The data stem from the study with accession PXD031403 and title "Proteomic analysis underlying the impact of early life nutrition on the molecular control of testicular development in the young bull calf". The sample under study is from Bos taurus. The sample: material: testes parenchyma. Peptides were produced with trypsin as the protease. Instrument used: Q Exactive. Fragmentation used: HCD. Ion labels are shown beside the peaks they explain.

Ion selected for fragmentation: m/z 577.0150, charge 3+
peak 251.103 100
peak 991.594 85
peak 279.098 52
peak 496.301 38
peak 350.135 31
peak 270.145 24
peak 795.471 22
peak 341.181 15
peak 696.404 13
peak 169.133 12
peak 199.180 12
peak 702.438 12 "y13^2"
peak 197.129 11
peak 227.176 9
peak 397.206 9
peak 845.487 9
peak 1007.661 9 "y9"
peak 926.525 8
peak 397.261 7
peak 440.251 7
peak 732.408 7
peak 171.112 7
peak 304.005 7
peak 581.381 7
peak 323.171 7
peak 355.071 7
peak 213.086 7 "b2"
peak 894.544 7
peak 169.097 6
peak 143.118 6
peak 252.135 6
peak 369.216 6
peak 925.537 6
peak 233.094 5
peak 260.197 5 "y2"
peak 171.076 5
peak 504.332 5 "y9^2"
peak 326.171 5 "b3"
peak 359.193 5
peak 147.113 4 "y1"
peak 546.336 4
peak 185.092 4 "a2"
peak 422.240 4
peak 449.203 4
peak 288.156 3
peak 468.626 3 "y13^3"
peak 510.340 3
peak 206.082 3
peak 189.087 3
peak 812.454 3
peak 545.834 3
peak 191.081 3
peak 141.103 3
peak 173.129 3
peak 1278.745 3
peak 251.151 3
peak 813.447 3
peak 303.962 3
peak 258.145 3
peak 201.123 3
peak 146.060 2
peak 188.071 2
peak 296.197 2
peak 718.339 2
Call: DPLPALDPQAIKPILK (probable)
PTMs: none
Calculated monoisotopic mass: 1728.0186 Da
Precursor mass error: +2.7 ppm
Matched intensity: 8%
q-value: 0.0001
Measured neutral mass: 1728.023 Da
Stretches of unproven order: D1-P2, P4-D7, P8-I14
Likely co-fragmented peptide: DYAVSTVPVVDALHLK [z=3] - b2 279.10, b3 350.14, b4 449.20, y4 510.34, y5 581.38, y6 696.40, y7 795.47, y8 894.54, y9 991.59, y12 1278.75